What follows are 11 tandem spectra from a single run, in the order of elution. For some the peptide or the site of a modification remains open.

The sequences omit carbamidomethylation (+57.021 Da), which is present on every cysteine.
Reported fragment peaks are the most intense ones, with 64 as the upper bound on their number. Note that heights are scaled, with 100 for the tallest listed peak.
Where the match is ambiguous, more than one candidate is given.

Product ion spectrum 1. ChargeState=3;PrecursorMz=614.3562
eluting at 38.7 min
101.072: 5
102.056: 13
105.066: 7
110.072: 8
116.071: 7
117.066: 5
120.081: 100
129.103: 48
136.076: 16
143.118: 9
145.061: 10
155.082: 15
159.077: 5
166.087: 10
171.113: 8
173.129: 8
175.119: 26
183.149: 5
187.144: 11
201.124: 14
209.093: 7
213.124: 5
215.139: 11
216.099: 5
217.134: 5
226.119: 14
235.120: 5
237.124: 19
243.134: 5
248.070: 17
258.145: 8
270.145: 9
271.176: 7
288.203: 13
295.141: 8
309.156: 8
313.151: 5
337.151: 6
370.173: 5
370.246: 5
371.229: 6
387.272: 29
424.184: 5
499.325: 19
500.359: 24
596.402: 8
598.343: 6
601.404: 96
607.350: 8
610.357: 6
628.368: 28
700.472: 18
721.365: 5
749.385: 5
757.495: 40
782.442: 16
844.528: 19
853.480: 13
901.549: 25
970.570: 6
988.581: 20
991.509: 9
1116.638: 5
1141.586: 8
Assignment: KTVGIEPGASGSGVTLVLR
Estimated probability: 99%
Runners-up: n/a
Peak assignments: 102.056: immonium E, 117.066: int(SG-CO), 143.118: int(GI-CO), 145.061: int(SG), 155.082: int(PG), 159.077: int(AS), 171.113: int(GI), 173.129: int(TV-CO), 175.119: y1, 187.144: int(TL-CO), 201.124: int(TV), 213.124: b2-NH3, 215.139: int(TL), 216.099: int(GAS), 226.119: int(PGA), 243.134: int(IE), 258.145: int(TVG), 271.176: y2-NH3, 288.203: y2, 313.151: int(PGAS), 370.173: int(PGASG), 370.246: y3-NH3, 371.229: int(TVGI), 387.272: y3, 499.325: b5, 500.359: y4, 598.343: y13-H2O 2+, 601.404: y5, 607.350: y13 2+, 610.357: b6-H2O, 628.368: b6, 700.472: y6, 757.495: y7, 782.442: b8, 844.528: y8, 853.480: b9, 901.549: y9, 970.570: y10-H2O, 988.581: y10, 1116.638: y12, 1141.586: b13

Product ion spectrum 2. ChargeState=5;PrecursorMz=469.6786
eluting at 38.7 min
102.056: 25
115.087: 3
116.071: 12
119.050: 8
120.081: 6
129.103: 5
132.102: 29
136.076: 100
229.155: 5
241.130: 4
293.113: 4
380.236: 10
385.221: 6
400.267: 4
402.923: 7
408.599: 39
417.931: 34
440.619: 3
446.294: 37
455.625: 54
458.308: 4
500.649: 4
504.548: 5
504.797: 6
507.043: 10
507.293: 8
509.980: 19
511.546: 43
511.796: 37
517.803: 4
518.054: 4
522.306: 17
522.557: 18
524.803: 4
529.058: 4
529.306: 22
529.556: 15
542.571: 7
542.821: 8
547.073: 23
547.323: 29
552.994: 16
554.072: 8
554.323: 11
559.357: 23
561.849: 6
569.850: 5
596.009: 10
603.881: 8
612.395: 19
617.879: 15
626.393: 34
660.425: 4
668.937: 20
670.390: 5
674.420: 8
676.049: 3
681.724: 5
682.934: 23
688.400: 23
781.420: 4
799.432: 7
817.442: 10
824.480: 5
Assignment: ARRGGVKRISGLIYEETRAVL
Estimated probability: 90%
Runners-up: n/a
Peak assignments: 102.056: immonium E, 132.102: y1, 136.076: immonium Y, 293.113: int(YE), 380.236: b11 3+, 417.931: b12 3+, 455.625: b13 3+, 458.308: y4, 509.980: b14 3+, 552.994: b15 3+, 559.357: y5, 569.850: b11 2+, 596.009: b16 3+, 617.879: b12-NH3 2+, 626.393: b12 2+, 670.390: y6-H2O, 674.420: b13-NH3 2+, 681.724: b18 3+, 682.934: b13 2+, 688.400: y6, 799.432: y7-H2O, 817.442: y7

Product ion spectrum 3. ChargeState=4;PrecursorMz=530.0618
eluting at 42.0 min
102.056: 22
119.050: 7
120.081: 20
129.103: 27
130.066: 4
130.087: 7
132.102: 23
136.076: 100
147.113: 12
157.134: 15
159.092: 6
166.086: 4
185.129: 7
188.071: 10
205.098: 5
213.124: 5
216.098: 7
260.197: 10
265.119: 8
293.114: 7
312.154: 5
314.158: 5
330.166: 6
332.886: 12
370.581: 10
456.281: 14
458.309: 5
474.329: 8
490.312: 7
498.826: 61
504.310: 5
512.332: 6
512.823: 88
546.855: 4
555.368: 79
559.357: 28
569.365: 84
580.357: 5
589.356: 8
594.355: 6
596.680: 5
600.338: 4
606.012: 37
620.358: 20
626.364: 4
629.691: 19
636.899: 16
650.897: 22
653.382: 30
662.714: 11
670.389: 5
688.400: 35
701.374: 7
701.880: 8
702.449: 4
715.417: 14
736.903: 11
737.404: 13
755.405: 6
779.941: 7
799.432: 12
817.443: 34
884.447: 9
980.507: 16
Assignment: RGGVKRISGLIYEETRAVL
Estimated probability: 99%
Runners-up: n/a
Peak assignments: 102.056: immonium E, 132.102: y1, 136.076: immonium Y, 265.119: int(YE-CO), 293.114: int(YE), 456.281: b9 2+, 458.309: y4, 504.310: b10-NH3 2+, 512.823: b10 2+, 559.357: y5, 569.365: b11 2+, 606.012: b16 3+, 629.691: b17 3+, 650.897: b12 2+, 662.714: b18 3+, 670.389: y6-H2O, 688.400: y6, 715.417: b13 2+, 779.941: b14 2+, 799.432: y7-H2O, 817.443: y7, 980.507: y8

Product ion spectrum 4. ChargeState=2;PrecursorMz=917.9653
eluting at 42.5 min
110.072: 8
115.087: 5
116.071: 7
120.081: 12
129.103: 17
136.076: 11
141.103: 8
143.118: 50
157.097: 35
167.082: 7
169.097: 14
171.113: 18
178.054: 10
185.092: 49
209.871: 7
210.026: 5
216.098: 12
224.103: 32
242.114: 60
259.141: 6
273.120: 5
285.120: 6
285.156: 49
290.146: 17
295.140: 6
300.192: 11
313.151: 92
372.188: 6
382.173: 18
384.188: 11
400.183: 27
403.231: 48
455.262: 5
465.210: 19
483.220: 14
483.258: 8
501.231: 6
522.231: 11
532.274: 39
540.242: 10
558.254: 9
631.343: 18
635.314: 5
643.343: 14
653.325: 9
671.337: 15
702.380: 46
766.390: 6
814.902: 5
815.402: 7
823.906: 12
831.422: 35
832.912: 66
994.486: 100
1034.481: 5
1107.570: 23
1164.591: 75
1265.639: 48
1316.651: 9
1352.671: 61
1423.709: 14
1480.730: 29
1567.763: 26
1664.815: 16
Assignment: AVPSGASTGIYEAVELRD
Estimated probability: 99%
Runners-up: n/a
Peak assignments: 136.076: immonium Y, 143.118: a2, 157.097: int(PS-CO), 167.082: int(PS-H2O), 171.113: b2, 185.092: int(PS), 216.098: int(SGA), 224.103: int(PSG-H2O), 242.114: int(PSG), 273.120: y2-NH3, 290.146: y2, 313.151: int(PSGA), 400.183: int(PSGAS), 403.231: y3, 455.262: a6, 483.258: b6, 501.231: int(PSGAST), 532.274: y4, 631.343: y5, 643.343: a8, 653.325: b8-H2O, 671.337: b8, 702.380: y6, 823.906: y16-H2O 2+, 831.422: y7, 832.912: y16 2+, 994.486: y8, 1107.570: y9, 1164.591: y10, 1265.639: y11, 1352.671: y12, 1423.709: y13, 1480.730: y14, 1567.763: y15, 1664.815: y16

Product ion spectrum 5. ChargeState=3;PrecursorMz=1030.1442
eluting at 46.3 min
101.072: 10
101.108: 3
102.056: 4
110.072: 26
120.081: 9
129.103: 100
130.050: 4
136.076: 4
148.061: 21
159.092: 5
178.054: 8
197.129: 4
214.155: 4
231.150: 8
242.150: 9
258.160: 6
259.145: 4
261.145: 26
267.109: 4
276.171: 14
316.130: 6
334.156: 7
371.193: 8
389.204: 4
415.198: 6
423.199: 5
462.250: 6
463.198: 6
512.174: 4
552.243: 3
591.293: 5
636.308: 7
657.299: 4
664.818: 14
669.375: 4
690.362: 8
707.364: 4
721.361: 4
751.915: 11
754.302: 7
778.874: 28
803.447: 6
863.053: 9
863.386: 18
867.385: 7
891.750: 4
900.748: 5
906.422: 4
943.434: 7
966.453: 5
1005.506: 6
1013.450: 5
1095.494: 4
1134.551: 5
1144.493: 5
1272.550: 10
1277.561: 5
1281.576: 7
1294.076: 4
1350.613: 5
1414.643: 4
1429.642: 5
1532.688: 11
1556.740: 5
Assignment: KFWEVISDEHGIDPTGTYHGDSDLQLE
Estimated probability: 99%
Runners-up: n/a
Peak assignments: 101.072: immonium Q, 101.108: a1, 102.056: immonium E, 110.072: immonium H, 120.081: immonium F, 130.050: y1-H2O, 136.076: immonium Y, 148.061: y1, 159.092: immonium W, 214.155: int(LQ-CO), 242.150: int(LQ), 258.160: b2-H2O, 259.145: b2-NH3, 261.145: y2, 267.109: int(EH), 276.171: b2, 316.130: int(WE), 334.156: int(FW), 371.193: y3-H2O, 389.204: y3, 415.198: int(WEV), 423.199: int(HGID), 462.250: b3, 463.198: int(FWE), 591.293: b4, 636.308: b10 2+, 657.299: int(PTGTYH), 664.818: b11 2+, 690.362: b5, 721.361: b12 2+, 778.874: b13 2+, 803.447: b6, 1005.506: b8, 1013.450: y9, 1134.551: b9, 1277.561: y11, 1294.076: b23 2+, 1350.613: b24 2+, 1414.643: b25 2+, 1532.688: y14, 1556.740: b13

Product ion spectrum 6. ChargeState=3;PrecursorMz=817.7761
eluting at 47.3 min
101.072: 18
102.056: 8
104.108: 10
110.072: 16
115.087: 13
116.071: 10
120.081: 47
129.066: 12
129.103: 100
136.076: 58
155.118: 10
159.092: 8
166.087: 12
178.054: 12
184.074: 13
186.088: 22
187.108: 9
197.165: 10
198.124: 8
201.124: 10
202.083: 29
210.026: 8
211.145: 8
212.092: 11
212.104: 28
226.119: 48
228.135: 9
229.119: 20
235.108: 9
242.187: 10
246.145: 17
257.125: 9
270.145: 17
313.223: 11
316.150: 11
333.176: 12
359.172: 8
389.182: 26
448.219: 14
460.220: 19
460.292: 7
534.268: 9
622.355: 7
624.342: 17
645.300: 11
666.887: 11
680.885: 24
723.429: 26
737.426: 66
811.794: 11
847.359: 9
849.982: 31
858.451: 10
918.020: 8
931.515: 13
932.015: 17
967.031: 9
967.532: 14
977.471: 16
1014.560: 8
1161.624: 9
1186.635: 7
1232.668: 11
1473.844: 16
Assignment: KLAFTGSTEVGRLIPQYAGQSNL selected as M+1
Estimated probability: 50%
Runners-up: KIAFTGSTEVGRLIPQYAGQSNL selected as M+1 (50%)
I/L variants: identical fragment masses.
Peak assignments for the leading candidate: 101.072: immonium Q, 102.056: immonium E, 120.081: immonium F, 136.076: immonium Y, 228.135: y2-H2O, 229.119: y2-NH3, 242.187: b2, 246.145: y2, 257.125: int(AGQ), 313.223: b3, 316.150: y3-NH3, 333.176: y3, 389.182: int(PQY), 460.220: int(PQYA), 460.292: b4, 624.342: b12 2+, 645.300: int(PQYAGQ), 680.885: b13 2+, 737.426: b14 2+, 849.982: b16 2+, 931.515: b17 2+, 932.015: b17 2+ M+1, 967.031: b18 2+, 967.532: b18 2+ M+1, 977.471: y9, 1473.844: b14

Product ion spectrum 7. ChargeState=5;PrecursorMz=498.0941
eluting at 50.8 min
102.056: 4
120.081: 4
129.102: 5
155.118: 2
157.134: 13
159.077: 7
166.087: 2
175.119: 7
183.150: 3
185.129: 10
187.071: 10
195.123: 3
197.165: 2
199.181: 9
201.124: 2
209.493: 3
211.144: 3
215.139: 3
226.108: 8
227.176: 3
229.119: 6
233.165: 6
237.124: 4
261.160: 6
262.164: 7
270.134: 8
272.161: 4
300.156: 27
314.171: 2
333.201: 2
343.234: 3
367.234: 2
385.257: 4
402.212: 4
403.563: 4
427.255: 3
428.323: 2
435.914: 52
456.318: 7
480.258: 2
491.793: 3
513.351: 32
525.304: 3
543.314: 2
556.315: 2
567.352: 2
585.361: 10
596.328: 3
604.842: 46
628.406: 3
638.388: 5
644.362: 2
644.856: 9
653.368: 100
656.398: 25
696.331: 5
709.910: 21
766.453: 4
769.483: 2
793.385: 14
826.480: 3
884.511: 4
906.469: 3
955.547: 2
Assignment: KTLIEALDAIIPPERPTDKPLR
Estimated probability: 99%
Runners-up: n/a
Peak assignments: 102.056: immonium E, 157.134: int(AL-CO), 159.077: int(DA-CO), 175.119: y1, 183.150: int(IP-CO), 185.129: int(AL), 187.071: int(DA), 199.181: int(LI-CO), 201.124: int(LD-CO), 211.144: int(IP), 215.139: int(TL), 227.176: int(LI), 229.119: int(LD), 300.156: int(ALD), 314.171: int(IEA), 343.234: b3, 385.257: y3, 403.563: y10 3+, 427.255: int(LIEA), 428.323: a4, 435.914: y11 3+, 456.318: b4, 480.258: int(PPER), 491.793: y8 2+, 513.351: y4, 556.315: y9 2+, 567.352: b5-H2O, 585.361: b5, 596.328: y10-NH3 2+, 604.842: y10 2+, 628.406: a6, 638.388: b6-H2O, 644.362: y11-H2O 2+, 644.856: y11-NH3 2+, 653.368: y11 2+, 656.398: b6, 696.331: int(PERPTD), 709.910: y12 2+, 766.453: y13 2+, 769.483: b7, 826.480: y7, 884.511: b8, 955.547: b9

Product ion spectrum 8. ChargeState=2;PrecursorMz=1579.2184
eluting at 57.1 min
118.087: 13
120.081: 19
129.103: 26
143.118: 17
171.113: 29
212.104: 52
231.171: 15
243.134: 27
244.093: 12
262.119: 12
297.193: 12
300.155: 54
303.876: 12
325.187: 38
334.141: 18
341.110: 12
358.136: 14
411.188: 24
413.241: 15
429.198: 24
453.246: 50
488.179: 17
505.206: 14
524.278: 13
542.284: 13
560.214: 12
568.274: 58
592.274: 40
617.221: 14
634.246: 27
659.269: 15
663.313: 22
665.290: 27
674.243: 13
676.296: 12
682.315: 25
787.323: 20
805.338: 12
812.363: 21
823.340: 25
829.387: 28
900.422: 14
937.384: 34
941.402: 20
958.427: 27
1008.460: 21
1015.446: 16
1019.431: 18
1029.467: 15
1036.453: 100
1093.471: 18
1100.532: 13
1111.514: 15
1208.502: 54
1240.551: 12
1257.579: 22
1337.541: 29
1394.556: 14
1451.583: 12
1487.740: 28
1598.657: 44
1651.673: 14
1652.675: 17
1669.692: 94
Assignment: KYGQDACNVGDEGGFAPNIQDNFEGLELV selected as M+1
Estimated probability: 98%
Runners-up: n/a
Peak assignments: 118.087: y1, 120.081: immonium F, 143.118: int(GL-CO), 171.113: int(GL), 212.104: int(PN), 231.171: y2, 243.134: int(LE), 244.093: int(QD), 262.119: int(NF), 300.155: int(EGL), 325.187: int(PNI), 334.141: int(FEG), 358.136: int(QDN), 413.241: int(GLEL), 429.198: int(EGLE), 453.246: int(PNIQ), 505.206: int(QDNF), 568.274: int(PNIQD), 592.274: b5, 663.313: b6, 682.315: int(PNIQDN), 805.338: b7-H2O, 823.340: b7, 937.384: b8, 1008.460: a9, 1019.431: b9-NH3, 1036.453: b9, 1093.471: b10, 1208.502: b11, 1337.541: b12, 1394.556: b13, 1451.583: b14, 1487.740: y13, 1598.657: b15, 1651.673: b16-H2O, 1652.675: b16-NH3, 1669.692: b16

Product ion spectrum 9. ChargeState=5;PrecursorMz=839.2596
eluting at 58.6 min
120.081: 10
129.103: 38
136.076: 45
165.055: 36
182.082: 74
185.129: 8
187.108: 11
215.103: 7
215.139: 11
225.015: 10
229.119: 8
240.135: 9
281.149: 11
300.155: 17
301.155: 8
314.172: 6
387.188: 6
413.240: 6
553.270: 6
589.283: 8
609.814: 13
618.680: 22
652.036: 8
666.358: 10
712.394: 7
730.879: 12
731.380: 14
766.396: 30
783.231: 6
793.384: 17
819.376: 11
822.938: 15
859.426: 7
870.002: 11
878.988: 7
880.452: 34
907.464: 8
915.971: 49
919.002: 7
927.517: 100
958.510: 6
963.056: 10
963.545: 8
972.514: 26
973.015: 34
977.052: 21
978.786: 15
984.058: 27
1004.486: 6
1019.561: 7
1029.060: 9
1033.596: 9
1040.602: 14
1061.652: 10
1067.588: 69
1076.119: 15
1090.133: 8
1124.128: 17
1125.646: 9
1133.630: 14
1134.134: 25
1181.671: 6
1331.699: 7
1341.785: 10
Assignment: KEETTTEGKTLIEALDAIIPPERPTDKPLRLPLQDVY selected as M+2
Estimated probability: 90%
Runners-up: n/a
Peak assignments: 136.076: immonium Y, 182.082: y1, 185.129: int(AL), 187.108: int(DV-CO), 215.103: int(DV), 215.139: int(TL), 229.119: int(LD), 240.135: b2-H2O, 281.149: y2, 300.155: int(ALD), 314.172: int(IEA), 387.188: b3, 413.240: int(LDAI), 553.270: b10 2+, 589.283: b5, 609.814: b11 2+, 666.358: b12 2+, 730.879: b13 2+, 731.380: b13 2+ M+1, 766.396: b14 2+, 819.376: b7, 822.938: b15 2+, 880.452: b16 2+, 907.464: b17-NH3 2+, 915.971: b17 2+, 972.514: b18 2+, 973.015: b18 2+ M+1, 1004.486: b9, 1029.060: b19 2+, 1067.588: y18 2+, 1124.128: y19 2+, 1331.699: b12, 1341.785: y11

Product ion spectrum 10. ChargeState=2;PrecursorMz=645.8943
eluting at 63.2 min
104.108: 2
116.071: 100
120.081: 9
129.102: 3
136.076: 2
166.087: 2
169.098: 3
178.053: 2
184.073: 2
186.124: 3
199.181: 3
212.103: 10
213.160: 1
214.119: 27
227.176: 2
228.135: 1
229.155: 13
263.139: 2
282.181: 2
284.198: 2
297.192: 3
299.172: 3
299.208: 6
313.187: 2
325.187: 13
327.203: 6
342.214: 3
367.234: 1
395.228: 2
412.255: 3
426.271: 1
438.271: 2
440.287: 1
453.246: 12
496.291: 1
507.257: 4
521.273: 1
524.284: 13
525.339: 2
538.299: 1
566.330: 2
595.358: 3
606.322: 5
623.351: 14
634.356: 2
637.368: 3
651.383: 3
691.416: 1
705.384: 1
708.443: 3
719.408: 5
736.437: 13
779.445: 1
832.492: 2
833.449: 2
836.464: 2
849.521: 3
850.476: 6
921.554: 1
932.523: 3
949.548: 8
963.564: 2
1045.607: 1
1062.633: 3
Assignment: GGVLPNIQAVLLP
Estimated probability: 99%
Runners-up: n/a
Peak assignments: 116.071: y1, 186.124: a3, 199.181: int(LL-CO), 212.103: int(PN), 213.160: int(VL), 214.119: b3, 227.176: int(LL), 228.135: int(NI), 229.155: y2, 284.198: int(AVL), 299.172: int(QAV), 299.208: a4, 313.187: int(IQA), 325.187: int(LPN), 327.203: b4, 367.234: int(GVLP), 412.255: int(IQAV), 438.271: int(LPNI), 453.246: int(PNIQ), 521.273: b6-NH3, 524.284: int(PNIQA), 538.299: b6, 623.351: int(PNIQAV), 634.356: b7-NH3, 651.383: b7, 779.445: b8, 833.449: b9-NH3, 850.476: b9, 921.554: a10, 932.523: b10-NH3, 949.548: b10, 1045.607: b11-NH3, 1062.633: b11

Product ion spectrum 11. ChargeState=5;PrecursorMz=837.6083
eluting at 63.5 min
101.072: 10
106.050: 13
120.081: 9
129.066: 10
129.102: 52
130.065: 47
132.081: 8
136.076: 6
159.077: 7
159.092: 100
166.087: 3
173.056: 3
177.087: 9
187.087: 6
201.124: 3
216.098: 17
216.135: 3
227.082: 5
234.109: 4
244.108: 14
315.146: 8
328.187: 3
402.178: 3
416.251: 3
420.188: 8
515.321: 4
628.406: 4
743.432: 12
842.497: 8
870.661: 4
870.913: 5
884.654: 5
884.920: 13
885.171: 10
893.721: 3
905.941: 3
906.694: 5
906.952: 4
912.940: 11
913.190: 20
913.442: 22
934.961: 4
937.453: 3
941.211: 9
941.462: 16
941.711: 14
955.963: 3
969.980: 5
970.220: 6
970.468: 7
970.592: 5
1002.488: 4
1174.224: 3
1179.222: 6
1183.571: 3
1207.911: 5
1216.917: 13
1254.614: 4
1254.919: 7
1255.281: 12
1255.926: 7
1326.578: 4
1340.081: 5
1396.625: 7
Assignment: KSSIVLDVKPWDDETDMAEMERCVRSIATDGLLWGAS selected as M+3
Estimated probability: 90%
Runners-up: n/a
Peak assignments: 106.050: y1, 159.077: y2-H2O, 159.092: immonium W, 177.087: y2, 216.098: y3-H2O, 216.135: b2, 234.109: y3, 315.146: int(WGA), 328.187: int(VLD), 402.178: y4-H2O, 416.251: b4, 420.188: y4, 515.321: b5, 628.406: b6, 743.432: b7, 842.497: b8, 905.941: b16-H2O 2+, 970.592: b9, 1002.488: y18-H2O 2+, 1179.222: b31 3+, 1216.917: b32 3+, 1254.614: b33 3+, 1255.926: y33 3+

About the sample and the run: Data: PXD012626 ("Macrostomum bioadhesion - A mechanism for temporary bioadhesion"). Sample from Macrostomum lignano. The sample: strain: DV1; material: tail tissue; extract: deglycosylated. The proteins underwent Lys-N digestion. MS instrument: Q Exactive | fragmentation: HCD.